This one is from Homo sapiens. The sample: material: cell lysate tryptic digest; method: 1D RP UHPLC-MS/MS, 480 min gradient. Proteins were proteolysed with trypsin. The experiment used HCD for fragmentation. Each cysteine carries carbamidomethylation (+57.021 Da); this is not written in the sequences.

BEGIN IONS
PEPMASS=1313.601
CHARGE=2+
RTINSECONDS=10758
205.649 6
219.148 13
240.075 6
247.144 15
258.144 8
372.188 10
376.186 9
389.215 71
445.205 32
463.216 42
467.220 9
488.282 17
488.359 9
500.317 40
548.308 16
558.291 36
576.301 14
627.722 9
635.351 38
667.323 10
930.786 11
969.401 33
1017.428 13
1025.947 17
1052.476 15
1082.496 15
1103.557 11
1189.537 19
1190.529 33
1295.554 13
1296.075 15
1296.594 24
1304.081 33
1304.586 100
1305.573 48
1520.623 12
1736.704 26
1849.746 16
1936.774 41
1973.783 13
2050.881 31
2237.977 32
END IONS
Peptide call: FVESILSNN[Deamidated]TTDDHCQEFVNQK, fair; FVESILSN[Deamidated]NTTDDHCQEFVNQK, speculative
Localization is not certain.
Protein: E3 ubiquitin-protein ligase HUWE1 (HUWE1, Q7Z6Z7) | Location: 776-797 | Species: Homo sapiens
Assignments, assuming the first:
mz,ion
219.148,a_2+
247.144,b_2+
258.144,y_2-NH3+
372.188,y_3-NH3+
376.186,b_3+
389.215,y_3+
445.205,b_4-H2O+
463.216,b_4+
488.282,y_4+
548.308,a_5+
558.291,b_5-H2O+
576.301,b_5+
635.351,y_5+
969.401,y_16++
1017.428,y_17-NH3++
1025.947,y_17++
1052.476,y_8+
1082.496,y_18++
1189.537,y_9+
1190.529,y_20++
1304.586,y_10+
1305.573,b_12-NH3+
1520.623,y_12+
1736.704,y_14+
1973.783,b_17-H2O+
2050.881,y_17+
2237.977,b_19+